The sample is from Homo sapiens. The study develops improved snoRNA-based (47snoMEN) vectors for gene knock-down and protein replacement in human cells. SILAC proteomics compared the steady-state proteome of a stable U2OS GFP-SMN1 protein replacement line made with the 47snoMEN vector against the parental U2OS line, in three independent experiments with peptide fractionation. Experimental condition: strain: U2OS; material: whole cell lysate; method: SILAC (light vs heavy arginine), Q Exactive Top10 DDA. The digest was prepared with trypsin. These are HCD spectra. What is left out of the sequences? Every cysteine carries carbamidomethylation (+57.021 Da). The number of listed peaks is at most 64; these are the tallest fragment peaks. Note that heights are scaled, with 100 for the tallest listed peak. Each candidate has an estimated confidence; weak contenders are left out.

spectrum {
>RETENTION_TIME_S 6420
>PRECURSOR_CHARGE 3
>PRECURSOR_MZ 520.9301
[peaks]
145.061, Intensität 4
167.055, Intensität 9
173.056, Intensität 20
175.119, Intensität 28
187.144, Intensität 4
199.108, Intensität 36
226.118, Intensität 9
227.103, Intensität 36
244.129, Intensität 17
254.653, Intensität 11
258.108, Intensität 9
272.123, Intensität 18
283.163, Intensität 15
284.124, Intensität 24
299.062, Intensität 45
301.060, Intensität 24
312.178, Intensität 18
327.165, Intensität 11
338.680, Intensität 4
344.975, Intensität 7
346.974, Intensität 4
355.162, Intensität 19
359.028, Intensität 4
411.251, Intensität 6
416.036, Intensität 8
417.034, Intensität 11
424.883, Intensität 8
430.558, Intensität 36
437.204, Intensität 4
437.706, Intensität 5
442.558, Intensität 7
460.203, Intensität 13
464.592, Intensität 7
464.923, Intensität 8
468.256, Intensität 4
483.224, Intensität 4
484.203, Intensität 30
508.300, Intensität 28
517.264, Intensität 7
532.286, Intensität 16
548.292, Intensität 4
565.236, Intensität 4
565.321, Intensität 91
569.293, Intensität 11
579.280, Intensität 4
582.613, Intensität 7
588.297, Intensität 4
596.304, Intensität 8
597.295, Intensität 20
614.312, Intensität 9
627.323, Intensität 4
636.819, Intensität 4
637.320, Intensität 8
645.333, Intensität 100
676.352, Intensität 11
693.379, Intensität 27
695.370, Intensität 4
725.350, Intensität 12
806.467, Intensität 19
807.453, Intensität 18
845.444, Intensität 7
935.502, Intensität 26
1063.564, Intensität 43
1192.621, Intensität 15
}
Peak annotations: 175.119 y1, 312.178 y2, 508.300 y4, 254.653 y4²⁺, 565.321 y5, 283.163 y5²⁺, 693.379 y6, 806.467 y7, 935.502 y8, 468.256 y8²⁺, 1063.564 y10, 532.286 y10²⁺, 645.333 y12²⁺, 430.558 y12³⁺, 173.056 b2, 272.123 b3, 548.292 y5-NH3, 676.352 y6-NH3, 338.680 y6-NH3²⁺, 588.297 y11-NH3²⁺, 636.819 y12-NH3²⁺, 145.061 a2, 244.129 a3, 199.108 internal PE-CO, 227.103 internal PE, 258.108 internal EGA, 284.124 internal PEG, 355.162 internal PEGA, 484.203 internal PEGAQ[+0.9840]
Peptide call: DGVPEGAQ[+0.9840]LQGPVHR
Confidence: 0.98
Molecular formula: C66H105N21O23; Cleavages seen: 10 of 14; From protein: Y-box-binding protein 3 (YBX3, P16989); Protein positions: 269-283; Species: Homo sapiens; Observed mass: 1559.768 Da; Order not shown by the fragments: D1-G2, P4-E5, G6-A7, P12-V13